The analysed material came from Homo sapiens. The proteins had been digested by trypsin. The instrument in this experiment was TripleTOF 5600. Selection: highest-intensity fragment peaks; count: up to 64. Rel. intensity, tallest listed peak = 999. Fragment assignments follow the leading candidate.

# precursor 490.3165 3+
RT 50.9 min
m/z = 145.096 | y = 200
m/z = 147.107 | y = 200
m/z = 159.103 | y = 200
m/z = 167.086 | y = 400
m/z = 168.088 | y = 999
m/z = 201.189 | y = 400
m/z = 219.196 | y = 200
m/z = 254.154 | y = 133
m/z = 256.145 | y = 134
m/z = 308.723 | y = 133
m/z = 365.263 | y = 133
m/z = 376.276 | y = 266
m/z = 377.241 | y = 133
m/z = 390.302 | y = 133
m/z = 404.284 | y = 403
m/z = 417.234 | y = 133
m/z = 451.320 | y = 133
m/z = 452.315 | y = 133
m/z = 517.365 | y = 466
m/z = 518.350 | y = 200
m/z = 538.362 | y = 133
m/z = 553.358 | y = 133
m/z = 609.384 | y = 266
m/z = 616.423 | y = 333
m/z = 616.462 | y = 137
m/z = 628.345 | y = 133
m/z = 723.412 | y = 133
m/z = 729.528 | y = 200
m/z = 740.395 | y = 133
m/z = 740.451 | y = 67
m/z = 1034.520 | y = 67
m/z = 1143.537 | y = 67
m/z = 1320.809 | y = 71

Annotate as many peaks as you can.
451.320 y1
609.384 y3
404.284 b1
517.365 b2
616.423 b3
729.528 b4
723.412 y4-NH3

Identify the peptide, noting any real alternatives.
(itraq8)-VLVLMASK(itraq8)
Estimated confidence: almost certain

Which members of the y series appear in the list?
y1 and y3.

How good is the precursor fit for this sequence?
The error is -2.1 ppm relative to the theoretical m/z of 490.3176.

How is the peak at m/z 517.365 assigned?
m/z 517.365, ion b2, the first 2 residues (VL), charge 1+.